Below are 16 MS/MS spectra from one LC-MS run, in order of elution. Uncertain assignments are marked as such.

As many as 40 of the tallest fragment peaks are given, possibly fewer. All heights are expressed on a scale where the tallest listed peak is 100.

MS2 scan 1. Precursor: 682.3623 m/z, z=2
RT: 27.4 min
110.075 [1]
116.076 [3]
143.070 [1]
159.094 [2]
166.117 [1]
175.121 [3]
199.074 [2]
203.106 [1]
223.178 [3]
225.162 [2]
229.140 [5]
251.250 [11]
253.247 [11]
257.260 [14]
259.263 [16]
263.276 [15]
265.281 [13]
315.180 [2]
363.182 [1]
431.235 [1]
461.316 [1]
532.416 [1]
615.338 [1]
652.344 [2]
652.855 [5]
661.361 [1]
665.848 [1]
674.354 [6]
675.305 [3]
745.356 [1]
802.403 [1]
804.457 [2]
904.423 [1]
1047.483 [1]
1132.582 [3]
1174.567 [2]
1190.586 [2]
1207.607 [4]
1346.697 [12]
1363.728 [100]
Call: (tmtpro)-RVEDEAQGR
How sure: highly likely
Mods: a TMTpro tag on the N-terminus
Calculated monoisotopic mass: 1362.7176 Da
Neutral mass: 1362.710 Da
Residues whose order the peaks leave open: V2-E3, A6-Q7
Assigned peaks: [(175.12, "y1+"), (431.24, "y4+"), (461.32, "b1+"), (675.31, "y6+"), (804.46, "b4+"), (1132.58, "b7+"), (1363.73, "prec+")]

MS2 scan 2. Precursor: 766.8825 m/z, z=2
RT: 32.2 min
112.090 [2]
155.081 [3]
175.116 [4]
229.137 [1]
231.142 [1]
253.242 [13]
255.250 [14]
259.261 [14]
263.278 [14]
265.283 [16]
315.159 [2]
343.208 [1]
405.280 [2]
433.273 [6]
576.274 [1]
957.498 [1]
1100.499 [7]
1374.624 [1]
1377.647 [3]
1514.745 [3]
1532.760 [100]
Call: (tmtpro)-QPSGPGEQASDR
How sure: highly likely
Mods: a TMTpro tag on the N-terminus
Calculated monoisotopic mass: 1531.7551 Da
Neutral mass: 1531.750 Da
Residues whose order the peaks leave open: P2-E7, Q8-R12
Assigned peaks: [(405.28, "a1+"), (433.27, "b1+"), (576.27, "y5+"), (957.50, "b7+"), (1100.50, "y11+"), (1532.76, "prec+")]

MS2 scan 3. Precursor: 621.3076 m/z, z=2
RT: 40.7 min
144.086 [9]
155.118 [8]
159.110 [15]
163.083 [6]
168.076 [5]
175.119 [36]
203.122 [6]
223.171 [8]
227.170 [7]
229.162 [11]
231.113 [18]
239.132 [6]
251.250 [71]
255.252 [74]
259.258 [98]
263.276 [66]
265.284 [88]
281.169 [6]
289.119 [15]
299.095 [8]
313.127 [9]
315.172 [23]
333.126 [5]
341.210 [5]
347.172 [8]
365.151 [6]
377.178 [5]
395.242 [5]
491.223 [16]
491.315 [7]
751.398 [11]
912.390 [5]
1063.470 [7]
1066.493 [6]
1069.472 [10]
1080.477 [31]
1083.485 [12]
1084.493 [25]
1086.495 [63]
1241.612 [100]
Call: (tmtpro)-SVMENSDR
How sure: highly likely
Mods: a TMTpro tag on the N-terminus
Calculated monoisotopic mass: 1240.6042 Da
Neutral mass: 1240.601 Da
Residues whose order the peaks leave open: S1-V2, M3-E4, S6-D7
Assigned peaks: [(175.12, "y1+"), (377.18, "y3+"), (491.22, "y4+"), (491.32, "b2+"), (751.40, "b4+"), (1241.61, "prec+")]

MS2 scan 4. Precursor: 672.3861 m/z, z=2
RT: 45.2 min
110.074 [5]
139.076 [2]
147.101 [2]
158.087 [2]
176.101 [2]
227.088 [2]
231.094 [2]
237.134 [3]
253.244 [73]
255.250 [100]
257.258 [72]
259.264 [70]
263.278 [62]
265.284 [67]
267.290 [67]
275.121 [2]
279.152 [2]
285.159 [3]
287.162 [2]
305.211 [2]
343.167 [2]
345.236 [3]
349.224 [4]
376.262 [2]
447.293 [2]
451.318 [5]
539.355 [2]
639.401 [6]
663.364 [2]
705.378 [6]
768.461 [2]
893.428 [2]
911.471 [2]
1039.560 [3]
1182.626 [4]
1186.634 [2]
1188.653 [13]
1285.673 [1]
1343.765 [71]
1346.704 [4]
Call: (tmtpro)-AAEETSK(tmtpro)
How sure: more likely than not
Neutral mass: 1342.758 Da
Assigned peaks: [(447.29, "b2+"), (451.32, "y1+"), (639.40, "y3+"), (705.38, "b4+"), (1343.77, "prec+")]

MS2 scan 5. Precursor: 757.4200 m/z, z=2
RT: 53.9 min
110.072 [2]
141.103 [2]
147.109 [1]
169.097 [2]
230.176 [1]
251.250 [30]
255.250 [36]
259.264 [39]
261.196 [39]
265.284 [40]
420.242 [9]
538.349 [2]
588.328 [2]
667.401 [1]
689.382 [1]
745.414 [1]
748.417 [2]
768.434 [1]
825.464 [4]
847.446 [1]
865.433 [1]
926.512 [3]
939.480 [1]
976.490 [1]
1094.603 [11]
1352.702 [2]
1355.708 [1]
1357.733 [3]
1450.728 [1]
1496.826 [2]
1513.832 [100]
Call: (tmtpro)-DPATGTESK(tmtpro)
How sure: highly likely
Mods: a TMTpro tag on the N-terminus and a TMTpro tag on K9
Calculated monoisotopic mass: 1512.8281 Da
Neutral mass: 1512.825 Da
Residues whose order the peaks leave open: P2-A3, S8-K9
Assigned peaks: [(420.24, "b1+"), (538.35, "y2+"), (588.33, "b3+"), (667.40, "y3+"), (689.38, "b4+"), (748.42, "prec-H2O++"), (768.43, "y4+"), (825.46, "y5+"), (847.45, "b6+"), (926.51, "y6+"), (976.49, "b7+"), (1094.60, "y8+"), (1513.83, "prec+")]

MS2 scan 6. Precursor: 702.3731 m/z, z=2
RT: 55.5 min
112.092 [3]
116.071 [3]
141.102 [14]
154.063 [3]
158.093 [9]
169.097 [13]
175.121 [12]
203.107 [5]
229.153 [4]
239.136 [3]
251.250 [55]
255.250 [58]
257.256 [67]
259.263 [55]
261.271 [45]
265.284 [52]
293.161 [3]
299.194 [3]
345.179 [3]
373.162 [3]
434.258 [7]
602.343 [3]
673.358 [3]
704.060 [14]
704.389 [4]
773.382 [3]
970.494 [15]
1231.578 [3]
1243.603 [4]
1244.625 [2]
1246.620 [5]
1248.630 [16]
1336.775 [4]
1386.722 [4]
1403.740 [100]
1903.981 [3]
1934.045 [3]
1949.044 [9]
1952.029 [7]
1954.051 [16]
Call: (tmtpro)-EPAEQELQR
How sure: highly likely
Mods: a TMTpro tag on the N-terminus
Calculated monoisotopic mass: 1402.7377 Da
Neutral mass: 1402.732 Da
Residues whose order the peaks leave open: P2-A3, Q5-Q8
Assigned peaks: [(158.09, "y1-NH3+"), (175.12, "y1+"), (434.26, "b1+"), (602.34, "b3+"), (673.36, "y5+"), (970.49, "y8+"), (1403.74, "prec+")]

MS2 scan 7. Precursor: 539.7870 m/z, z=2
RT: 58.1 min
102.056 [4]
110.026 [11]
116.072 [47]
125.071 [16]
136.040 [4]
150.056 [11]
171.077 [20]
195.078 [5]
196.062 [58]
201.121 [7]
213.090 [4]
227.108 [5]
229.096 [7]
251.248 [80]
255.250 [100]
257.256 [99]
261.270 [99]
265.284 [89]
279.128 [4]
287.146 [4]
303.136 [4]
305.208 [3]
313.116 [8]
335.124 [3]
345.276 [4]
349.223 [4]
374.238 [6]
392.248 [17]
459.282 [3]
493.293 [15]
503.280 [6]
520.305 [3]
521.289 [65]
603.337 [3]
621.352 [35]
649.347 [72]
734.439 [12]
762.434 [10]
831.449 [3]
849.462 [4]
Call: (tmtpro)-SEQLSNP
How sure: almost certain
Mods: a TMTpro tag on the N-terminus
Calculated monoisotopic mass: 1077.5627 Da
Neutral mass: 1077.559 Da
Residues whose order the peaks leave open: none
Assigned peaks: [(102.06, "immonium E"), (116.07, "y1+"), (213.09, "y2-NH3+"), (392.25, "b1+"), (493.29, "a2+"), (503.28, "b2-H2O+"), (521.29, "b2+"), (621.35, "a3+"), (649.35, "b3+"), (734.44, "a4+"), (762.43, "b4+"), (831.45, "b5-H2O+"), (849.46, "b5+")]

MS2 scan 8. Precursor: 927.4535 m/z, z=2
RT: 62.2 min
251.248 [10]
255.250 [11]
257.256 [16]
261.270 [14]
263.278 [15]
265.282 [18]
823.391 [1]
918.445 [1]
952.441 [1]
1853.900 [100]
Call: (tmtpro)-AEC(cam)SAEQC(cam)YK(tmtpro)
How sure: about even
Neutral mass: 1852.892 Da
Assigned peaks: [(823.39, "b5+"), (918.45, "prec-H2O++"), (952.44, "b6+"), (1853.90, "prec+")]

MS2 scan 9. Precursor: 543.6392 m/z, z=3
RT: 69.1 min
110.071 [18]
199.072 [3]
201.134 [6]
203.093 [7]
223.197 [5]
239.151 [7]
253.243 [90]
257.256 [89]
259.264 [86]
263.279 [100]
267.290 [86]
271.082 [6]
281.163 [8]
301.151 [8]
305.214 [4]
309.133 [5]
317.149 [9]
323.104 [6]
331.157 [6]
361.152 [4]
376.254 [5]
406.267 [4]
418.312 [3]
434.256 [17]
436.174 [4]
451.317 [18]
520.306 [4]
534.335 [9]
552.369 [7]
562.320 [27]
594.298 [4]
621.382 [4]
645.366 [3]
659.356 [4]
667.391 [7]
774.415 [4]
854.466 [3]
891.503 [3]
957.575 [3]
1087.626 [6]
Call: (tmtpro)-EQITDADTK(tmtpro)
How sure: highly likely
Mods: a TMTpro tag on the N-terminus and a TMTpro tag on K9
Calculated monoisotopic mass: 1627.8914 Da
Neutral mass: 1627.896 Da
Residues whose order the peaks leave open: I3-A6
Assigned peaks: [(305.21, "tag ion"), (406.27, "a1+"), (434.26, "b1+"), (451.32, "y1+"), (552.37, "y2+"), (562.32, "b2+"), (667.39, "y3+")]

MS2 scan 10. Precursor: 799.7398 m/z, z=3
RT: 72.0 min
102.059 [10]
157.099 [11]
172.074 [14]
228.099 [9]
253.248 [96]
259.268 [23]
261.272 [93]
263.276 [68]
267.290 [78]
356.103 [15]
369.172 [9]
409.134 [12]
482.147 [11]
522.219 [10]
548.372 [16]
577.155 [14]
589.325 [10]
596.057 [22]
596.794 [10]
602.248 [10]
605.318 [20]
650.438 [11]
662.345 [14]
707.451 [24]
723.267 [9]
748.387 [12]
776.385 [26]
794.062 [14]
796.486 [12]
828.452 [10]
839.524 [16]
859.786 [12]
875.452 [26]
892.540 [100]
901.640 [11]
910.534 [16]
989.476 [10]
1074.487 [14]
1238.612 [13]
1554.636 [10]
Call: (tmtpro)-GGGEGNVDETGNNPSGSLK(tmtpro)
How sure: highly likely
Mods: a TMTpro tag on the N-terminus and a TMTpro tag on K19
Calculated monoisotopic mass: 2396.2065 Da
Neutral mass: 2396.198 Da
Residues whose order the peaks leave open: G1-E4, D8-T10, G11-N13, P14-K19
Assigned peaks: [(589.33, "y9++"), (605.32, "b4+"), (662.35, "b5+"), (748.39, "a6+"), (776.39, "b6+"), (794.06, "prec-NH3+++"), (875.45, "b7+"), (892.54, "y6+")]

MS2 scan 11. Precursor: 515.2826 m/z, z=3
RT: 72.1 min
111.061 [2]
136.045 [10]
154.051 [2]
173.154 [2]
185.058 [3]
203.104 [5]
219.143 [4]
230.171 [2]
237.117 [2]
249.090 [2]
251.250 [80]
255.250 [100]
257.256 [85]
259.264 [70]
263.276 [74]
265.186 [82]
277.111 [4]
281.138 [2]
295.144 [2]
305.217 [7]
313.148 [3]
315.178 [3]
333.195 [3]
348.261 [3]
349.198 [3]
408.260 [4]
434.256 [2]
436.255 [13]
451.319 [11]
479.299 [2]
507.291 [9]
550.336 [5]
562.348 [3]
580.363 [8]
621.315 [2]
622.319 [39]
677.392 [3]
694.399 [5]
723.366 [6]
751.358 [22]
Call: (tmtpro)-MADEVNEK(tmtpro)
How sure: almost certain
Mods: a TMTpro tag on the N-terminus and a TMTpro tag on K8
Calculated monoisotopic mass: 1542.8209 Da
Neutral mass: 1542.826 Da
Residues whose order the peaks leave open: none
Assigned peaks: [(408.26, "a1+"), (436.26, "b1+"), (451.32, "y1+"), (479.30, "a2+"), (507.29, "b2+"), (562.35, "y2-H2O+"), (580.36, "y2+"), (622.32, "b3+"), (694.40, "y3+"), (723.37, "a4+"), (751.36, "b4+")]

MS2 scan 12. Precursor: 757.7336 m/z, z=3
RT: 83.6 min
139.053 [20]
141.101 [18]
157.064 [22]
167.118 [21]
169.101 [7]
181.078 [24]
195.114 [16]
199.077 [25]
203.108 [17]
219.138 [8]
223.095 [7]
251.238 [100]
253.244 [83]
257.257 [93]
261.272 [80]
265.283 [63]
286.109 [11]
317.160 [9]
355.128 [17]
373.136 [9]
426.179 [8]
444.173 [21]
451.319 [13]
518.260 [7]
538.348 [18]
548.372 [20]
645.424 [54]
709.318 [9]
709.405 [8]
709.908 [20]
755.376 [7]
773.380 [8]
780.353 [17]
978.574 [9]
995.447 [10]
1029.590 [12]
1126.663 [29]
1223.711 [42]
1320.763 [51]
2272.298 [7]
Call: (tmtpro)-DC(cam)EASQLPAQETVSK(tmtpro)
How sure: highly likely
Mods: a TMTpro tag on the N-terminus, carbamidomethylation on C2 and a TMTpro tag on K15
Calculated monoisotopic mass: 2270.1710 Da
Neutral mass: 2270.179 Da
Residues whose order the peaks leave open: D1-E3, S5-Q6, L7-V13
Assigned peaks: [(451.32, "y1+"), (538.35, "y2+"), (709.32, "b3+"), (780.35, "b4+"), (995.45, "b6+")]

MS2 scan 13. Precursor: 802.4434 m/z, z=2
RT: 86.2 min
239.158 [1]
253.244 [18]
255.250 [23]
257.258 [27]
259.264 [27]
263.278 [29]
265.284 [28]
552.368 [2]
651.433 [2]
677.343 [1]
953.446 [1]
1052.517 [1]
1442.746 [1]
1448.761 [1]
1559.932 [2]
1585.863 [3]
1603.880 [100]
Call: (tmtpro)-NEEFEVTK(tmtpro)
How sure: highly likely
Mods: a TMTpro tag on the N-terminus and a TMTpro tag on K8
Calculated monoisotopic mass: 1602.8750 Da
Neutral mass: 1602.872 Da
Residues whose order the peaks leave open: N1-E3, F4-E5, T7-K8
Assigned peaks: [(552.37, "y2+"), (651.43, "y3+"), (677.34, "b3+"), (953.45, "b5+"), (1052.52, "b6+"), (1603.88, "prec+")]

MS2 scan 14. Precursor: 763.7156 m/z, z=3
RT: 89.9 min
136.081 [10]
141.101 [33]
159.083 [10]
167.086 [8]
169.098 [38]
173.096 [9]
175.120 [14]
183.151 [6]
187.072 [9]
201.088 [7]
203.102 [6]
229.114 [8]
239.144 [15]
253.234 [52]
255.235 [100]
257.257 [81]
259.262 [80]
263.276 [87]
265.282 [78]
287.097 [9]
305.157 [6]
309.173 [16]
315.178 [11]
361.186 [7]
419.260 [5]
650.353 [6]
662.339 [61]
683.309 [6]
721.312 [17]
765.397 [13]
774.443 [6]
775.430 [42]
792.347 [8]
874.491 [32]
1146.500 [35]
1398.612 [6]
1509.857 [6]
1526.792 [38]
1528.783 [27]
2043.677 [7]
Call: (tmtpro)-NAGDLVPATPGEAADAESGSR
How sure: highly likely
Mods: a TMTpro tag on the N-terminus
Calculated monoisotopic mass: 2288.1205 Da
Neutral mass: 2288.125 Da
Residues whose order the peaks leave open: A2-D4, P7-T9, P10-A13, D15-S20
Assigned peaks: [(175.12, "y1+"), (419.26, "b1+"), (662.34, "b4+"), (721.31, "y7+"), (775.43, "b5+"), (792.35, "y8+"), (874.49, "b6+"), (1146.50, "y12+"), (1398.61, "y15-NH3+")]

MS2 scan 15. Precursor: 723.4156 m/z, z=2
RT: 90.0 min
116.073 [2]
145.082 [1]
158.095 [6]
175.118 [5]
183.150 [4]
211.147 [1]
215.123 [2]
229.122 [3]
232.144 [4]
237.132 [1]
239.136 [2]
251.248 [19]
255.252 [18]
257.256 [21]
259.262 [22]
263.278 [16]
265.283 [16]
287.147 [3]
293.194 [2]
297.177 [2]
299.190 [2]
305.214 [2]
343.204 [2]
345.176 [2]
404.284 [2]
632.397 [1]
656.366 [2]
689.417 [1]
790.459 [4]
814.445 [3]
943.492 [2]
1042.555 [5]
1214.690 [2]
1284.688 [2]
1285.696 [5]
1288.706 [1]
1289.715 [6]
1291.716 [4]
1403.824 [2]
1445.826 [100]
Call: (tmtpro)-VVEGTPLVDGR
How sure: highly likely
Mods: a TMTpro tag on the N-terminus
Calculated monoisotopic mass: 1444.8210 Da
Neutral mass: 1444.817 Da
Residues whose order the peaks leave open: P6-D9
Assigned peaks: [(158.10, "y1-NH3+"), (175.12, "y1+"), (232.14, "y2+"), (305.21, "tag ion"), (404.28, "b1+"), (632.40, "b3+"), (656.37, "y6+"), (689.42, "b4+"), (790.46, "b5+"), (814.45, "y8+"), (943.49, "y9+"), (1042.56, "y10+"), (1214.69, "b9+"), (1445.83, "prec+")]

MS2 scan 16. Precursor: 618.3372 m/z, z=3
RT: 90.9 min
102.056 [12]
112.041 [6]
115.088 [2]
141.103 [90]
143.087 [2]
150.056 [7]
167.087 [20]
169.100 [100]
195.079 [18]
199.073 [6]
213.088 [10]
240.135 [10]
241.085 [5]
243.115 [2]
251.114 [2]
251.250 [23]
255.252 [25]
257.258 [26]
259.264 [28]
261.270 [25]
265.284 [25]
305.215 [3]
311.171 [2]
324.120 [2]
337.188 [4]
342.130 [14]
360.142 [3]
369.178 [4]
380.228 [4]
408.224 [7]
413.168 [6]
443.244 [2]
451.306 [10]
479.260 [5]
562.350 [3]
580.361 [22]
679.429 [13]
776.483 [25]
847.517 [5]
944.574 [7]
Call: (ac)-SETAPAAPAAPAPVEK(tmtpro)
How sure: highly likely
Mods: acetylation on the N-terminus and a TMTpro tag on K16
Calculated monoisotopic mass: 1851.9903 Da
Neutral mass: 1851.990 Da
Residues whose order the peaks leave open: S1-T3, A4-A10, E15-K16
Assigned peaks: [(102.06, "a1+"), (240.14, "internal APA"), (241.09, "b2-H2O+"), (305.22, "tag ion"), (311.17, "internal APAA"), (337.19, "internal PAAP"), (342.13, "b3-H2O+"), (360.14, "b3+"), (380.23, "y4-NH3++"), (408.22, "internal PAAPA"), (413.17, "b4-H2O+"), (479.26, "internal PAAPAA"), (562.35, "y2-H2O+"), (580.36, "y2+"), (679.43, "y3+"), (776.48, "y4+"), (847.52, "y5+"), (944.57, "y6+")]

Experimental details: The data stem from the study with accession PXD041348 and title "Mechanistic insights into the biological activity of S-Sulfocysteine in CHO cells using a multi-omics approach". The sample was taken from Cricetulus griseus. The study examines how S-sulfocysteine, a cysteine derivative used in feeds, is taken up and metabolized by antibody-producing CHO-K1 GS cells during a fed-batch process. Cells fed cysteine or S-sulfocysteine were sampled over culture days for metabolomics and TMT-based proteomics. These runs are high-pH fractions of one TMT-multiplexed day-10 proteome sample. Sample details: run type: fraction series; strain: CHO-K1 GS; material: cells; extract: tryptic peptides, high pH reversed-phase fraction; fraction: fraction 1. Digestion enzyme: trypsin. The measurements were made on timsTOF Pro.